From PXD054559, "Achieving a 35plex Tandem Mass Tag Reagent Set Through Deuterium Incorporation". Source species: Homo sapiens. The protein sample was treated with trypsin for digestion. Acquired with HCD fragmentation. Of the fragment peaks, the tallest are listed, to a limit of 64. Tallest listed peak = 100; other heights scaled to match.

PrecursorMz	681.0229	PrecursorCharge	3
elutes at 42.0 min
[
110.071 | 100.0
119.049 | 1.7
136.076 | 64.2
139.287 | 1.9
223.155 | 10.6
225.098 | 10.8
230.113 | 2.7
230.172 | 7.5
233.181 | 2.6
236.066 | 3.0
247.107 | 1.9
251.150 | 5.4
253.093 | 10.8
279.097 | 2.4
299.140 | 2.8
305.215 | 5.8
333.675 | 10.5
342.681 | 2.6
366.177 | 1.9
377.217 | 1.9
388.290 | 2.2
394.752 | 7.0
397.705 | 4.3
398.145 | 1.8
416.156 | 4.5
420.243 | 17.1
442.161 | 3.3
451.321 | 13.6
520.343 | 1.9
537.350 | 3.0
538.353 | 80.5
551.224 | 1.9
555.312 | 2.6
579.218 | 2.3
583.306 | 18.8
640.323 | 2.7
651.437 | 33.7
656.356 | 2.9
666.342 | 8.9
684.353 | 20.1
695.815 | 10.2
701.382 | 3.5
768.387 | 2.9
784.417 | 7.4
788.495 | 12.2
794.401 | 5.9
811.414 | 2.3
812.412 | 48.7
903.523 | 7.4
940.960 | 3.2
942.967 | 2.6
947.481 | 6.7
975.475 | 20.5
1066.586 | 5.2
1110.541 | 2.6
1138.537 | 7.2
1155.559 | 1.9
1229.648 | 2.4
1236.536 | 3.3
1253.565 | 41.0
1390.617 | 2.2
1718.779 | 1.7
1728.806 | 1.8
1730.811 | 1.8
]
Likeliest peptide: [+304.2071]-DYTQYYDHISK[+304.2071] - high, 99%
Mods: a TMTpro tag on the N-terminus and a TMTpro tag on K11
Molecular formula: C81[13C]14H139N17[15N]4O28
Theoretical neutral mass: 2040.0450 Da
Precursor error: +0.9 ppm
Explained intensity: 90%
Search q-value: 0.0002
Taxon: Homo sapiens
Order not shown by the fragments: none
Annotated peaks: 110.071 is immonium H | 136.076 is immonium Y | 223.155 is int. HI-CO | 225.098 is int. DH-CO | 230.113 is int. TQ | 251.150 is int. HI | 253.093 is int. DH | 279.097 is int. YD | 305.215 is tag ion | 366.177 is int. DHI | 394.752 is y4 2+ | 416.156 is int. YDH | 420.243 is b1 | 442.161 is int. YYD | 451.321 is y1 | 520.343 is y2-H2O | 538.353 is y2 | 555.312 is a2 | 579.218 is int. YYDH | 583.306 is b2 | 651.437 is y3 | 656.356 is a3 | 666.342 is b3-H2O | 684.353 is b3 | 695.815 is b8 2+ | 784.417 is a4 | 788.495 is y4 | 794.401 is b4-H2O | 811.414 is y10 2+ | 812.412 is b4 | 903.523 is y5 | 947.481 is a5 | 975.475 is b5 | 1066.586 is y6 | 1110.541 is a6 | 1138.537 is b6 | 1229.648 is y7 | 1236.536 is b7-NH3 | 1253.565 is b7 | 1390.617 is b8